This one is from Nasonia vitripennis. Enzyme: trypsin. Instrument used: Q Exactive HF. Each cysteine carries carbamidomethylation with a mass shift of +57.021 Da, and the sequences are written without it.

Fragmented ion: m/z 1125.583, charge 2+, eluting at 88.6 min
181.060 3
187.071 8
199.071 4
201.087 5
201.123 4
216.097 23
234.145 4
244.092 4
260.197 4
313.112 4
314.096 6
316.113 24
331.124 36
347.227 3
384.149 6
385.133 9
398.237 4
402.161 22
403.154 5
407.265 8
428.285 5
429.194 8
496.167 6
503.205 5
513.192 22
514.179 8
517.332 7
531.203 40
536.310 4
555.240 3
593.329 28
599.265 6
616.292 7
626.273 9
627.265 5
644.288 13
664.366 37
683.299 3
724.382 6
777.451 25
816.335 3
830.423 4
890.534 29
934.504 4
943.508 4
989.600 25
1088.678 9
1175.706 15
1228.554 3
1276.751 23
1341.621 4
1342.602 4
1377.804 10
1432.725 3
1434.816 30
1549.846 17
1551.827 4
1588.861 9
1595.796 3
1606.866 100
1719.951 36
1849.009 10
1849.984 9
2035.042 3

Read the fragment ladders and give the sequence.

Since the precursor at m/z 1125.583 has charge 2+, its neutral mass is 2249.151 Da.

y series | from C-terminus | start H2O + H+ (19.018):
y2 260.197: +241.179 = possibly K + L/I (order not shown)
y3 407.265: +147.068 = F
y4 536.310: +129.045 = E
y5 593.329: +57.019 = G
y6 664.366: +71.037 = A
y7 777.451: +113.085 = L/I
y8 890.534: +113.083 = L/I
y9 989.600: +99.066 = V
y10 1088.678: +99.078 = V
y11 1175.706: +87.028 = S
y12 1276.751: +101.045 = T
y13 1377.804: +101.053 = T
y14 1434.816: +57.012 = G
y15 1549.846: +115.030 = D
y16 1606.866: +57.020 = G
y17 1719.951: +113.085 = L/I
y18 1849.009: +129.058 = E
How far from the last y ion to MH+? 401.15 = a gap, not read here

For the b series, read from the N-terminus and start from a proton (1.007):
b2 216.097: +215.090 = possibly N + T, or Q + S (order not shown)
b3 331.124: +115.027 = D
b4 402.161: +71.037 = A
b5 531.203: +129.042 = E
b6 644.288: +113.085 = L/I
b8 816.335: +172.047 = possibly D + G (order not shown)

Result: <215.090>DAELGDGTTSVVLLAGEF<241.179>, incomplete where a mass is shown. Any L could be I.

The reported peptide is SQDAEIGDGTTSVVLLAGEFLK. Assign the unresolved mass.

215.090 = SQ (calculated 215.091)
241.179 = LK (calculated 241.179)
Calculated mass 2249.143 Da; observed 2249.151 Da.

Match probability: 99%
Peak labels: internal DA (187.071), b2-NH3 (199.071), internal AE (201.087), b2 (216.097), internal QD (244.092), y2 (260.197), b3-H2O (313.112), b3-NH3 (314.096), internal DAE (316.113), b3 (331.124), b4-H2O (384.149), b4-NH3 (385.133), b4 (402.161), y3 (407.265), internal DAEI (429.194), b5-H2O (513.192), b5-NH3 (514.179), b5 (531.203), y4 (536.310), y5 (593.329), a6 (616.292), b6-H2O (626.273), b6-NH3 (627.265), b6 (644.288), y6 (664.366), b7-H2O (683.299), y7 (777.451), b8 (816.335), y8 (890.534), y9 (989.600), y10 (1088.678), y11 (1175.706), y12 (1276.751), b14-H2O (1342.602), y13 (1377.804), y14 (1434.816), y15 (1549.846), y16-H2O (1588.861), y16 (1606.866), y17 (1719.951), y18 (1849.009), y20 (2035.042)